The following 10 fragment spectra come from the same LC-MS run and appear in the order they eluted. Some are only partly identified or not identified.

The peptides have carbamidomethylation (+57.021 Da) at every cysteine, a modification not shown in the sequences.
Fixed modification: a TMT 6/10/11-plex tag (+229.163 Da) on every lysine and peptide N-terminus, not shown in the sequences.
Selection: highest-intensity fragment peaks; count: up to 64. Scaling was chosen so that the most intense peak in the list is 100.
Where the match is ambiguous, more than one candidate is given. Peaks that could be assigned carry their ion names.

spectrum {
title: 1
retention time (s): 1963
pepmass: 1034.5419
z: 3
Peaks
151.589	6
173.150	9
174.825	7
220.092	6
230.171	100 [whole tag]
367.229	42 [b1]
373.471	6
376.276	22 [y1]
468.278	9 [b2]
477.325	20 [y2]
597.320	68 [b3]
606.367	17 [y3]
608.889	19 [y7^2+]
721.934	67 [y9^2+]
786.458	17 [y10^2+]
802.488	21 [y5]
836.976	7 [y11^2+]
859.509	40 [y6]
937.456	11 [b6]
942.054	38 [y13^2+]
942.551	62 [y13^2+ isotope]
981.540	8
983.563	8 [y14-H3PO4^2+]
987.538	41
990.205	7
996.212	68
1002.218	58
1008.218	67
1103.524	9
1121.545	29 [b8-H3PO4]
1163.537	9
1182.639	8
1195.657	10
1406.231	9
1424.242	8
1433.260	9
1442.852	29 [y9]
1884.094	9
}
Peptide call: HTEPNETT[Phospho]PLTEPEKGPVETK - strong
Modifications: phosphorylation on T8; Calculated mass: 3100.5938 Da; Residues whose order the peaks leave open: P4-E6, T7-T8, P9-L10, P13-E14, P17-V18

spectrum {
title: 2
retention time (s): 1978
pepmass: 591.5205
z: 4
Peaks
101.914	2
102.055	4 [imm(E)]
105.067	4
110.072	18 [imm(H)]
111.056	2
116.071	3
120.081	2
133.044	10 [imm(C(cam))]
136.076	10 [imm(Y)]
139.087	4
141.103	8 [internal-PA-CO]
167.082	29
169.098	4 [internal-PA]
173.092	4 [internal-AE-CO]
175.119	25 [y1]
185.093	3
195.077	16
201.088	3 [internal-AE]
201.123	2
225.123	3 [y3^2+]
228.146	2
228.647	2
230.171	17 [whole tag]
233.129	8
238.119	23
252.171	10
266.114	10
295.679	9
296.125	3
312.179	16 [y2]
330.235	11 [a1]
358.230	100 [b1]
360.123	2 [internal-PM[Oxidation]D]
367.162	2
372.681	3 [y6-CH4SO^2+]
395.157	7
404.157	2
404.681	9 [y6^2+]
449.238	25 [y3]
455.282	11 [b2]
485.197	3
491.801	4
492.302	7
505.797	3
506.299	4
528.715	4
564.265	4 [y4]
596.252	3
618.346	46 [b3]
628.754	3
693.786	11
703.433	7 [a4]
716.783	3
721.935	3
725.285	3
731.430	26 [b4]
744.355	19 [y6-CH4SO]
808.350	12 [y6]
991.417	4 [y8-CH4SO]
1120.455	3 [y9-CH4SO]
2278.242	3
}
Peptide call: QPYLLS[Phospho]PAESCPM[Oxidation]DHHR - strong; or QPYLLSPAES[Phospho]CPM[Oxidation]DHHR - very weak
Modifications: phosphorylation on S6 and oxidation on M13; Calculated mass: 2362.0438 Da; Residues whose order the peaks leave open: L5-C11, P12-M13

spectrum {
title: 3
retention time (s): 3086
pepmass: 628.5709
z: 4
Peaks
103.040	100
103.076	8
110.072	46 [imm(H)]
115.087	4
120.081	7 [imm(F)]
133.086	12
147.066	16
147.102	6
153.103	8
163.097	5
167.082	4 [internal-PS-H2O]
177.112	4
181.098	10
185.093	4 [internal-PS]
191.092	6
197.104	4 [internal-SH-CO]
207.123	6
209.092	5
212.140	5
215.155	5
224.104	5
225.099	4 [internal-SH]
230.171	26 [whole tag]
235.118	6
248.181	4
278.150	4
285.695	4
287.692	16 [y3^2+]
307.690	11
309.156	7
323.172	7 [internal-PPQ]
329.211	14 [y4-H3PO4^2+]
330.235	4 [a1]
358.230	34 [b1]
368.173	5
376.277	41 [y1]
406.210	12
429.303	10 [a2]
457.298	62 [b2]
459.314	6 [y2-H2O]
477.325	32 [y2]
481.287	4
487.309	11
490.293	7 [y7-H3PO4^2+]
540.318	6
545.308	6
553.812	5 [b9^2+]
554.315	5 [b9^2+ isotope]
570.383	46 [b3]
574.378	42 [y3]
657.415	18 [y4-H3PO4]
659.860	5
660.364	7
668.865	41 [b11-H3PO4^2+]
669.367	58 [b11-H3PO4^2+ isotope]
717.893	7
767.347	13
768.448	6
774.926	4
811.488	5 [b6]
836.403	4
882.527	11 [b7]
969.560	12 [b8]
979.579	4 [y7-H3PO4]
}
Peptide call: QVLPSGASHFT[Phospho]PPQT[Phospho]PTK - very strong
Modifications: phosphorylation on T11 and phosphorylation on T15; Calculated mass: 2510.2377 Da; Residues whose order the peaks leave open: P4-G6, F10-T15

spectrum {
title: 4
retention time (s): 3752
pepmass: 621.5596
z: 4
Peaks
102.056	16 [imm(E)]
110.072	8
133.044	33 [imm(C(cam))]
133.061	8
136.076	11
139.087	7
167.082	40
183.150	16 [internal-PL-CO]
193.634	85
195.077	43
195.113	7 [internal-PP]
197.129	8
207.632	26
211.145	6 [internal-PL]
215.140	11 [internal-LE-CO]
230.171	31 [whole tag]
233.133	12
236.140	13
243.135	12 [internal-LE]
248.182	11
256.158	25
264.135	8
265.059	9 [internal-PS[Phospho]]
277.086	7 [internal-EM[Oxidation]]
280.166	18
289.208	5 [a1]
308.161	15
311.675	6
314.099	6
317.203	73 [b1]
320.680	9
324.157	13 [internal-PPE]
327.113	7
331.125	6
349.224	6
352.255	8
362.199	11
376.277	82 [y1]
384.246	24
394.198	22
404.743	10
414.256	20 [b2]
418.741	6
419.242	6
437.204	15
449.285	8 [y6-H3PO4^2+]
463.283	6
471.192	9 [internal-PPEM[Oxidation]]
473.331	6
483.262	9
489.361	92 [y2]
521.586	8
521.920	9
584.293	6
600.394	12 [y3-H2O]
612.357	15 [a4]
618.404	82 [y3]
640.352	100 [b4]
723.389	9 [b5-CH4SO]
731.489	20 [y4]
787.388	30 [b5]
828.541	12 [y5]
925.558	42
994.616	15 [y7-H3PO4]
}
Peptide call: SPPEM[Oxidation]LESDCPS[Phospho]PLELK - very strong
Modifications: oxidation on M5 and phosphorylation on S12; Calculated mass: 2482.1778 Da; Residues whose order the peaks leave open: P3-E4, L6-S12

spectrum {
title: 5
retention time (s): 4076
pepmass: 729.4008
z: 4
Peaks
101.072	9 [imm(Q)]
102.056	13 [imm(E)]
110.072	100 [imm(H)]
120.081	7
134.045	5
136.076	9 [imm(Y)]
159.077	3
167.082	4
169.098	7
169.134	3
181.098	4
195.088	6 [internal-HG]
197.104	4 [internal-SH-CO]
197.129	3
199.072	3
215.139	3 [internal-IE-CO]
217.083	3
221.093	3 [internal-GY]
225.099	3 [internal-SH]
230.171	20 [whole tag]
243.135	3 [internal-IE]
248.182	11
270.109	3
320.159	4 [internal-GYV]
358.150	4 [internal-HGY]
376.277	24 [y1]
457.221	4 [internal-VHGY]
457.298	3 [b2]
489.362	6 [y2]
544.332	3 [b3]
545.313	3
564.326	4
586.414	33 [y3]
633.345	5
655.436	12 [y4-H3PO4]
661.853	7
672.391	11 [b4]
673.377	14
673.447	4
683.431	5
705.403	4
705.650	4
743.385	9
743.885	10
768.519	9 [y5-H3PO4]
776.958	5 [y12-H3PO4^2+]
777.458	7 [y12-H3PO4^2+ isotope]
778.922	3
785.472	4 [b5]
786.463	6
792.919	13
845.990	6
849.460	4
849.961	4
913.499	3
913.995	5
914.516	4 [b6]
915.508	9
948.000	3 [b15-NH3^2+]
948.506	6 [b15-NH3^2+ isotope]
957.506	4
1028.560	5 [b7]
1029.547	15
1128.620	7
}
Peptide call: NLSQIENVHGYVLQSHIS[Phospho]PLK - strong; or NLSQIENVHGYVLQS[Phospho]HISPLK - very weak
Modifications: phosphorylation on S18; Calculated mass: 2913.5519 Da; Residues whose order the peaks leave open: N1-L2, V8-S18

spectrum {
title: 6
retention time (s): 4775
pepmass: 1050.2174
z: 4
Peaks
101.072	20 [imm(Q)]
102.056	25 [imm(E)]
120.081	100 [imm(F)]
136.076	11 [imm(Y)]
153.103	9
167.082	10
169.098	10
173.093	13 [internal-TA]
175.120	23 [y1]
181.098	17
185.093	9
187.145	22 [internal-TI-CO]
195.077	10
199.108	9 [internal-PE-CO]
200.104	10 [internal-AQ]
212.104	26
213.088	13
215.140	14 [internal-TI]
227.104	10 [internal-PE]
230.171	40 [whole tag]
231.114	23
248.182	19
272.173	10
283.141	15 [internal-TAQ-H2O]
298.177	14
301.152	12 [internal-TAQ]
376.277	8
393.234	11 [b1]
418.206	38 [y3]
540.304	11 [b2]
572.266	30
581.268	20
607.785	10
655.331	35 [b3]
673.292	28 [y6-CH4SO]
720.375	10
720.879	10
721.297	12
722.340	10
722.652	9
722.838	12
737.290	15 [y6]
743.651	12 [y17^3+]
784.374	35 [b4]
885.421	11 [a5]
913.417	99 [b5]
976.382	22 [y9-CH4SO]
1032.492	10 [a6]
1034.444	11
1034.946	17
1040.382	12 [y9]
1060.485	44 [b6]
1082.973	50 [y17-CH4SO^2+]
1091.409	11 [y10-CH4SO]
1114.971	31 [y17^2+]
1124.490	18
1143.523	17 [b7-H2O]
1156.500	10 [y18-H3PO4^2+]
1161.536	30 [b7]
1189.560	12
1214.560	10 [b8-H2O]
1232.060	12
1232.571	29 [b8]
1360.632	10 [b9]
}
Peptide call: YFDEEFTAQTITIT[Phospho]PPEKYDDDGMDGM[Oxidation]DNER - weak; or YFDEEFTAQT[Phospho]ITITPPEKYDDDGMDGM[Oxidation]DNER - very weak; or YFDEEFTAQTIT[Phospho]ITPPEKYDDDGMDGM[Oxidation]DNER - very weak

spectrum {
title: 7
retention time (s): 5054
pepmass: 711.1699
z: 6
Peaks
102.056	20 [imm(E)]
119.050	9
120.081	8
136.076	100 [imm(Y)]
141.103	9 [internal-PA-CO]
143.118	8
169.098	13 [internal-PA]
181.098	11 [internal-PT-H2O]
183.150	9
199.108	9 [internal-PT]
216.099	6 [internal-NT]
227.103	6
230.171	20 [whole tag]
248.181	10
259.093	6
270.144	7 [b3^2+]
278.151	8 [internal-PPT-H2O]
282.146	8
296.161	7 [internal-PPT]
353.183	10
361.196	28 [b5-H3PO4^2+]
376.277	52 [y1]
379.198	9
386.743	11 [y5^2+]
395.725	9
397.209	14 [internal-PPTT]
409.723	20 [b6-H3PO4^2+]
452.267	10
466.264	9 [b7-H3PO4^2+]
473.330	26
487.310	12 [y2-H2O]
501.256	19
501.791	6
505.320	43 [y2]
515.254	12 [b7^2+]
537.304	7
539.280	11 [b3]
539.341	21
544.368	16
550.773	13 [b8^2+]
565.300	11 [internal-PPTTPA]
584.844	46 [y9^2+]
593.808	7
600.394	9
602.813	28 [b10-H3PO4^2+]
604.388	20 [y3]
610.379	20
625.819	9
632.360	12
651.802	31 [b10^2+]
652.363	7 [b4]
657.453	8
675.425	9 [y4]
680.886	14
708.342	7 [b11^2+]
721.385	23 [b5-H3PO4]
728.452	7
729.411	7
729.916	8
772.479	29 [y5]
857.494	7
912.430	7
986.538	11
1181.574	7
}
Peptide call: GHDLS[Phospho]PLASDILT[Phospho]NTSGSMDEGDDYLPPTTPAVEK - very weak; or GHDLS[Phospho]PLASDILTNTS[Phospho]GSMDEGDDYLPPTTPAVEK - very weak; or GHDLS[Phospho]PLASDILTNTSGS[Phospho]MDEGDDYLPPTTPAVEK - very weak; or GHDLS[Phospho]PLASDILTNT[Phospho]SGSMDEGDDYLPPTTPAVEK - very weak

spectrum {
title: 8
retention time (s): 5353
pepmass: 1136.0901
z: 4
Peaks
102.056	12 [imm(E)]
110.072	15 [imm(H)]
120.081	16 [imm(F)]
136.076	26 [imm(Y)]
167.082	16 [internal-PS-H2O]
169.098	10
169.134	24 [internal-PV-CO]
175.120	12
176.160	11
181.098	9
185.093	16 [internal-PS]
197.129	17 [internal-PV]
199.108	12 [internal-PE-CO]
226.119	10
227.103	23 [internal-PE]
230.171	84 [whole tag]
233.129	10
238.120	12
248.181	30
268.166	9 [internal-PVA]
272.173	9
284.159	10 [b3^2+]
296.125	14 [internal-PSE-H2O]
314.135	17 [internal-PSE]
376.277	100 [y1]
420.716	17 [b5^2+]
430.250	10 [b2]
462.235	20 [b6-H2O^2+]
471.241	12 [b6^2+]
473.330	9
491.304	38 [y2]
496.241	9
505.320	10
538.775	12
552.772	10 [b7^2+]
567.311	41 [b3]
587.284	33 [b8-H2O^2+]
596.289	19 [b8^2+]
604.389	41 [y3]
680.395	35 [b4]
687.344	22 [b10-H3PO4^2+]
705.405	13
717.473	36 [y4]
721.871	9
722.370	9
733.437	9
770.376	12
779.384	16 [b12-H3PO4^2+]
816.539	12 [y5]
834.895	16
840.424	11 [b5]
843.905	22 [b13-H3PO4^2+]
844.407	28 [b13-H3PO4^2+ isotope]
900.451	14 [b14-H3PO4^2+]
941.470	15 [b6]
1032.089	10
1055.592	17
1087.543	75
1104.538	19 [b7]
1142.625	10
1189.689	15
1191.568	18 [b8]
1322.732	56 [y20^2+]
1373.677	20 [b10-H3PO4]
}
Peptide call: AEHICTYSLS[Phospho]PSELPVASVEKDSPESPFEVIIDK - strong
Modifications: phosphorylation on S10; Calculated mass: 4540.2945 Da; Residues whose order the peaks leave open: A1-E2, L9-L14, P15-E29

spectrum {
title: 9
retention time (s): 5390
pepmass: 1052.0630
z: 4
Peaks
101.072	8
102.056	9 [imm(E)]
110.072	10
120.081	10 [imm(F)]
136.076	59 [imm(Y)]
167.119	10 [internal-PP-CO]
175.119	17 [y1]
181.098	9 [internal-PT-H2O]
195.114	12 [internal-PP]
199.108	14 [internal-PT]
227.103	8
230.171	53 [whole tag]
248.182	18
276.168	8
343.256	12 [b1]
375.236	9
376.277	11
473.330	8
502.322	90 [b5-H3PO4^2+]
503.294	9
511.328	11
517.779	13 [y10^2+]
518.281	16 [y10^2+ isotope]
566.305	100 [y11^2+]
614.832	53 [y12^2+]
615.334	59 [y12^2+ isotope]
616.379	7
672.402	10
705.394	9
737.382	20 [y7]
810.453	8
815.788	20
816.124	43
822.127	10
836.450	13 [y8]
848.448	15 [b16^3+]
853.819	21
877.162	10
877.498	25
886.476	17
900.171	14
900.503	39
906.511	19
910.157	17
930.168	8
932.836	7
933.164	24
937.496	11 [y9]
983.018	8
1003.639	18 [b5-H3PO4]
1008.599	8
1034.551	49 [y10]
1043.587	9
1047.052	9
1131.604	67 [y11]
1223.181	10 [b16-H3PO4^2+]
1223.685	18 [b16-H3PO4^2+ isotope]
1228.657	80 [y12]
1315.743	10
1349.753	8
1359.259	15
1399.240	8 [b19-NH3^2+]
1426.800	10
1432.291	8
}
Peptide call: ISKFS[Phospho]PIEEAKDVESDLASYPPPTVSSSLTSR - moderate; or IS[Phospho]KFSPIEEAKDVESDLASYPPPTVSSSLTSR - very weak

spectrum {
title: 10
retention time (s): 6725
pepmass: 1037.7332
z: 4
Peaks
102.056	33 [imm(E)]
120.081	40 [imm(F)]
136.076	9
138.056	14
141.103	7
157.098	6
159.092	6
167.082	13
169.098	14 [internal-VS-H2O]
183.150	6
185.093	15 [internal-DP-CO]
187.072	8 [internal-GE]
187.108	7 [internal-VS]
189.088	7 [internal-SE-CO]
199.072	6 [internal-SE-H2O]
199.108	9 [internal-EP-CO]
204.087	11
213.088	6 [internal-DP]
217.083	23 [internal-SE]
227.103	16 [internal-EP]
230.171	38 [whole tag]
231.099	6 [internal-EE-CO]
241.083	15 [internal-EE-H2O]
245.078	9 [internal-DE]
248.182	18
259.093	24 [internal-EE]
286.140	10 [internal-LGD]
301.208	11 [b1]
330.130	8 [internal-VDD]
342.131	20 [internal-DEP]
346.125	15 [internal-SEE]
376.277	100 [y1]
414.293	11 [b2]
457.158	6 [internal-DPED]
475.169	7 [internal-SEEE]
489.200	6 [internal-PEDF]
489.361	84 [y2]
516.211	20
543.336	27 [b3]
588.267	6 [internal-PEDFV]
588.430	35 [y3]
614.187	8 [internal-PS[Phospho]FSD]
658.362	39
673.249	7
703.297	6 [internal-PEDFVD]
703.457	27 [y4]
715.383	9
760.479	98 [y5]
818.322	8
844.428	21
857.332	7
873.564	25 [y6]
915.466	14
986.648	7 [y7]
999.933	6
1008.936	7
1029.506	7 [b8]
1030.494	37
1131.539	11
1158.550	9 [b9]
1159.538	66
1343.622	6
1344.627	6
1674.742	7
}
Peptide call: ALENGEADEPS[Phospho]FSDPEDFVDDVSEEELLGDVLK - weak; or ALENGEADEPSFSDPEDFVDDVS[Phospho]EEELLGDVLK - very weak; or ALENGEADEPSFS[Phospho]DPEDFVDDVSEEELLGDVLK - very weak

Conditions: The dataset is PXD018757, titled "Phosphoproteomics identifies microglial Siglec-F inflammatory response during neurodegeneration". Species: Mus musculus. Phosphoproteomics of mouse models of neurodegeneration (CK-p25, 5XFAD, Tau P301S) in hippocampus and cortex, compared with wild-type or control mice. TMT-multiplexed peptides were enriched for phosphotyrosine, MAPK/CDK substrate motifs or global phosphopeptides. Conditions of this sample: method: TMT labelled, phosphopeptide enrichment, LC-MS/MS. The digest was prepared with trypsin. Peptide fragmentation: HCD.